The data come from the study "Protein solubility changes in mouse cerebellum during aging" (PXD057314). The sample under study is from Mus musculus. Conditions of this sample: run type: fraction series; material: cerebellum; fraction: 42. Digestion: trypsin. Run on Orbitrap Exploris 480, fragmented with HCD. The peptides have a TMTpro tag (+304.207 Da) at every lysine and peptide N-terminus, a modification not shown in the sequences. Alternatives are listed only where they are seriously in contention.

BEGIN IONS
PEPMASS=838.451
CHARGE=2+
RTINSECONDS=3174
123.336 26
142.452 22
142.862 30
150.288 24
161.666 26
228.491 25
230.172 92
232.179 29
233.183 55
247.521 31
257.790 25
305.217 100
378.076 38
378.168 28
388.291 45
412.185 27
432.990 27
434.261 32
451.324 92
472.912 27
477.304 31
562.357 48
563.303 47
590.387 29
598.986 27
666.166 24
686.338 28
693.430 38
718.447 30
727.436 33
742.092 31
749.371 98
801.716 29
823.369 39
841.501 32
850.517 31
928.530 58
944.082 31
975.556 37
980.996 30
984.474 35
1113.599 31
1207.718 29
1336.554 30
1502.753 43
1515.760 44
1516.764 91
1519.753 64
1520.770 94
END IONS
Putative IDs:
* EEADSFNQK (0.98)
Theoretical neutral mass: 1674.8710 Da
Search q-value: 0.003
Measured neutral mass: 1674.887 Da
Order taken from the database: A3-D4, S5-F6, N7-Q8
Ion assignments: 305.217 -> cleaved tag, 434.261 -> b(1), 451.324 -> y(1), 562.357 -> y(2)-NH3, 563.303 -> b(2), 693.430 -> y(3), 749.371 -> b(4), 1113.599 -> y(7)